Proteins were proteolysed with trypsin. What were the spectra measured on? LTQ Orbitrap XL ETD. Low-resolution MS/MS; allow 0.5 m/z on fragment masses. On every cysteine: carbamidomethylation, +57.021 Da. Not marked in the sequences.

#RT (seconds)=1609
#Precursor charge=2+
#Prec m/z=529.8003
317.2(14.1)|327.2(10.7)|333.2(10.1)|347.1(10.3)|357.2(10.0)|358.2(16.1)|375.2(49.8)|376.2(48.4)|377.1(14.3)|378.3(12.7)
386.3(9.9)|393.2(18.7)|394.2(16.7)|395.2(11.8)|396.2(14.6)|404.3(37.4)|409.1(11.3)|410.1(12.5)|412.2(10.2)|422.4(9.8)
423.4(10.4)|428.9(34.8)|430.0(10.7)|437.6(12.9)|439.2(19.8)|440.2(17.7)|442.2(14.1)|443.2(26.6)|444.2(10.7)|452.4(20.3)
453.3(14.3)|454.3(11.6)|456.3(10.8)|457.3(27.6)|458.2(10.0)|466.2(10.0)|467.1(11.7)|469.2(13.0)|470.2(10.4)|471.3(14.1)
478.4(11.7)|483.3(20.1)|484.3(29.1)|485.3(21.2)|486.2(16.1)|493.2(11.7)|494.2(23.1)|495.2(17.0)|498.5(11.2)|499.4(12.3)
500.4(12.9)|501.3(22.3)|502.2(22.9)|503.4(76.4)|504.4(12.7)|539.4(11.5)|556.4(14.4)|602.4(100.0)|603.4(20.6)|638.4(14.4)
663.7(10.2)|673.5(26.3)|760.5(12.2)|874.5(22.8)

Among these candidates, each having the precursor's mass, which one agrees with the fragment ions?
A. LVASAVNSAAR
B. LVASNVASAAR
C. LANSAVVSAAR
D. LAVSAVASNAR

Selected: C, LANSAVVSAAR. b and y ion matches: 4 for A, 4 for B, 11 for C and 3 for D.

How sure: 0.99
Ions assigned:
m/z 317.2: y3
m/z 404.3: y4
m/z 503.4: y5
m/z 602.4: y6
m/z 673.5: y7
m/z 760.5: y8
m/z 874.5: y9
m/z 386.3: b4
m/z 457.3: b5
m/z 556.4: b6
m/z 428.9: y9-H2O^2
m/z 638.4: b7-NH3
m/z 358.2: a4
m/z 458.2: b5 isotope
m/z 504.4: y5 isotope
m/z 603.4: y6 isotope